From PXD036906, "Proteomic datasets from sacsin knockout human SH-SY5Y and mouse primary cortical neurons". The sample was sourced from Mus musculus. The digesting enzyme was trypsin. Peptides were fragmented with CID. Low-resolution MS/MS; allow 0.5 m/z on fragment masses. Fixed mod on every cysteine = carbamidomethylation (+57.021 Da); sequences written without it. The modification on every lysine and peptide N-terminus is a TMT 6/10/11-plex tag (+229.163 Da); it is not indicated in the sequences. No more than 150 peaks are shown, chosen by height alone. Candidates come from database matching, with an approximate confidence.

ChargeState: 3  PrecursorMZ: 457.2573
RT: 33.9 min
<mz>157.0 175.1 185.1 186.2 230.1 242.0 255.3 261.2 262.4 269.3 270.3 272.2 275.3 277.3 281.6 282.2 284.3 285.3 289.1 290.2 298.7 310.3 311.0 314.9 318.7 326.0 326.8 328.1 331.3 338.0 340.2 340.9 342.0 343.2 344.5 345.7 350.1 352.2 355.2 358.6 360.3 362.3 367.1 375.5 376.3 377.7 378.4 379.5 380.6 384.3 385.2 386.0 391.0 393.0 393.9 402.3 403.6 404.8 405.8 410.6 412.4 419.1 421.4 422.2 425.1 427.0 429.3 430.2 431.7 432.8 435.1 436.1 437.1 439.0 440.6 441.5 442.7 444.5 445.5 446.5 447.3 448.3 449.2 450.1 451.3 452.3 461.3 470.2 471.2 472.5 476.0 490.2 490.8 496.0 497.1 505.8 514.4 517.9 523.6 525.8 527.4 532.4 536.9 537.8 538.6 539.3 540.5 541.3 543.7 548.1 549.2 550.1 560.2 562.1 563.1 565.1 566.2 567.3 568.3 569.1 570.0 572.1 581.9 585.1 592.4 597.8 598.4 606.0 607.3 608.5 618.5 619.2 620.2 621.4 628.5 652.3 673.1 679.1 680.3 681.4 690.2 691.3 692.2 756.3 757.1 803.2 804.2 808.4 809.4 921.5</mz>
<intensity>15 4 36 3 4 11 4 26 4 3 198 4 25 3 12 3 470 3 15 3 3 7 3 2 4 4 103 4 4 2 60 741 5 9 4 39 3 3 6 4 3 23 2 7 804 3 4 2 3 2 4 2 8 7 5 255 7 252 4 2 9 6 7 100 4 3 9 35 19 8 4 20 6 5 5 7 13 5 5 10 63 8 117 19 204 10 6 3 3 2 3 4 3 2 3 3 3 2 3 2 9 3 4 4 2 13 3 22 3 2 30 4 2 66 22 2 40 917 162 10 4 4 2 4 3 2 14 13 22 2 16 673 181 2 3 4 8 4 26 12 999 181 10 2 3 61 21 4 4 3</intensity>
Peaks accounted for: 449.2 is y3 | 562.1 is y4 | 619.2 is y5 | 690.2 is y6 | 345.7 is y6++ | 803.2 is y7 | 402.3 is y7++ | 430.2 is b2 | 567.3 is b3 | 284.3 is b3++ | 680.3 is b4 | 340.9 is b4++ | 376.3 is b5++ | 404.8 is b6++ | 541.3 is b8++ | 549.2 is b3-H2O | 451.3 is p-H2O+++ | 450.1 is y3 iso1 | 550.1 is b3-H2O iso1 | 563.1 is y4 iso1 | 568.3 is b3 iso1 | 620.2 is y5 iso1 | 681.4 is b4 iso1 | 691.3 is y6 iso1 | 804.2 is y7 iso1
Likeliest peptide: LSHIAGLCNR
Confidence in the match: 0.99
Calculated mass: 1368.7499 Da; Share of listed intensity explained: 83%; Protein: Sodium/potassium-transporting ATPase subunit alpha-3 (Atp1a3, Q6PIC6); Protein's organism: Mus musculus; Observed mass: 1368.750 Da; Peptide ends: one end was not made by the enzyme; Residues whose order the peaks leave open: L1-S2, N9-R10